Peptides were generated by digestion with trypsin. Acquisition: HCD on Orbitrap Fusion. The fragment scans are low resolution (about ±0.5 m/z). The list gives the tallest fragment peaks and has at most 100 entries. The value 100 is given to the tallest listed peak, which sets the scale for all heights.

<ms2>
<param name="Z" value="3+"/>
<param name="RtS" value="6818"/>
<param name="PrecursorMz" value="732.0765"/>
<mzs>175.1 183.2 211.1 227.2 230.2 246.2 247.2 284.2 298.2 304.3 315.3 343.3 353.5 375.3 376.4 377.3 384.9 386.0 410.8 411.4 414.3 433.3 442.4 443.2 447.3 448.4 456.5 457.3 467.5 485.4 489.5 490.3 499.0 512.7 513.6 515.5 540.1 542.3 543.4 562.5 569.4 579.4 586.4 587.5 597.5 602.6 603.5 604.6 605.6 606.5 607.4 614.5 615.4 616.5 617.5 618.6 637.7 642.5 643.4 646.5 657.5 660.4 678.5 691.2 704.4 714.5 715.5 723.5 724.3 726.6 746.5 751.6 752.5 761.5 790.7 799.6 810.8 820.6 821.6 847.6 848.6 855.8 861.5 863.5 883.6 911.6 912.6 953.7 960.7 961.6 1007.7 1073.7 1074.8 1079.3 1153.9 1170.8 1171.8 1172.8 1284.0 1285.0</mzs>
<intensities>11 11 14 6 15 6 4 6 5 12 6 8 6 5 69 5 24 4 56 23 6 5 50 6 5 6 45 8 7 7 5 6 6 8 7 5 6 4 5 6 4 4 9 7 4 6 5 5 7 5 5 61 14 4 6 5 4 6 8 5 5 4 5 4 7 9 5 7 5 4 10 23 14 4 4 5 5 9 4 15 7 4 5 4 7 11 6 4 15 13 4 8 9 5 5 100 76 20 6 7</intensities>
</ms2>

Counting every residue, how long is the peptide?
Its length is 17 residues.

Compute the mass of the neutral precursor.
It is 2193.208 Da, since (m/z − 1.00728) × 3 gives that value.

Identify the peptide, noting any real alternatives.
(tmt)-IAAEHC(cam)IPLLTSLLEER (99%)

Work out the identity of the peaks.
[(175.1, "y(1)"), (304.3, "y(2)"), (343.3, "b(1)"), (376.4, "b(5) 2+"), (433.3, "y(3)"), (456.5, "b(6) 2+"), (485.4, "b(3)"), (614.5, "b(4)"), (615.4, "b(4) iso1"), (746.5, "y(6)"), (751.6, "b(5)"), (752.5, "b(5) iso1"), (847.6, "y(7)"), (848.6, "y(7) iso1"), (855.8, "y(14) 2+"), (911.6, "b(6)"), (912.6, "b(6) iso1"), (960.7, "y(8)"), (1073.7, "y(9)"), (1170.8, "y(10)"), (1171.8, "y(10) iso1"), (1284.0, "y(11)")]

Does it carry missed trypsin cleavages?
Missed sites: 0.

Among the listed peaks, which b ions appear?
b1, b3, b4, b5 and b6.

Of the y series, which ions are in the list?
y1, y2, y3, y6, y7, y8, y9, y10, y11 and y14.